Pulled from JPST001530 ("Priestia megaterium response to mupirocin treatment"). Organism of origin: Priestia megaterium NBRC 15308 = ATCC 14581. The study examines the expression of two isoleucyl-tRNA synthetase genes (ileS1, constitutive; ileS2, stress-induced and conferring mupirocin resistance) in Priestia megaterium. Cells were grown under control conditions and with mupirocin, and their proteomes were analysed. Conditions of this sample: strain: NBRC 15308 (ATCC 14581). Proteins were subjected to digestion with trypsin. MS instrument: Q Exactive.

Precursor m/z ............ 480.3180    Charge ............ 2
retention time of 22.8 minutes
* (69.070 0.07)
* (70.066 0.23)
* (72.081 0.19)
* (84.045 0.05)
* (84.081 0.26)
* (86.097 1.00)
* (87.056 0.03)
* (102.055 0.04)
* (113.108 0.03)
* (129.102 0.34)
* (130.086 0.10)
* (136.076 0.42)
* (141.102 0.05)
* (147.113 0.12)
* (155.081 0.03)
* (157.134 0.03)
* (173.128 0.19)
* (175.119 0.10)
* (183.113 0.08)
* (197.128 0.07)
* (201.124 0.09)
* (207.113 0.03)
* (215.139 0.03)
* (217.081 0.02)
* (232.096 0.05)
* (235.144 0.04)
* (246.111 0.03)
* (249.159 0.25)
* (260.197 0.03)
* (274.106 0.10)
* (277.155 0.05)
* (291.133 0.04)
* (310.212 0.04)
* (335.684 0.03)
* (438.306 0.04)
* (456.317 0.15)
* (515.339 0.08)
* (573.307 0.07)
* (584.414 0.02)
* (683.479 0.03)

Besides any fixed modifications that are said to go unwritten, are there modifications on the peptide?
No modification to report.

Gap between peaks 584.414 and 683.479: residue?
A residue mass of 99.068, that of valine (V), matches the observed gap of 99.065.

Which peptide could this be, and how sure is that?
IYVKPVLK
Chance of being right: 98%

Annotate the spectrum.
{"y1": 147.113, "y2": 260.197, "y4": 456.317, "y5": 584.414, "y6": 683.479, "b2": 277.155, "y1-H2O": 129.102, "y1-NH3": 130.086, "y4-H2O": 438.306, "a2": 249.159, "internal PV": 197.128, "internal PVL": 310.212, "P immonium": 70.066, "V immonium": 72.081, "K-NH3 immonium": 84.081, "L/I immonium": 86.097, "Y immonium": 136.076}

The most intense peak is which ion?
The peak at m/z 86.097 is assigned to L/I immonium, which represents the immonium ion of leucine or isoleucine.

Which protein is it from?
Phosphoribosylformylglycinamidine cyclo-ligase (purM, A0A0B6AMB8), residues 226 to 233.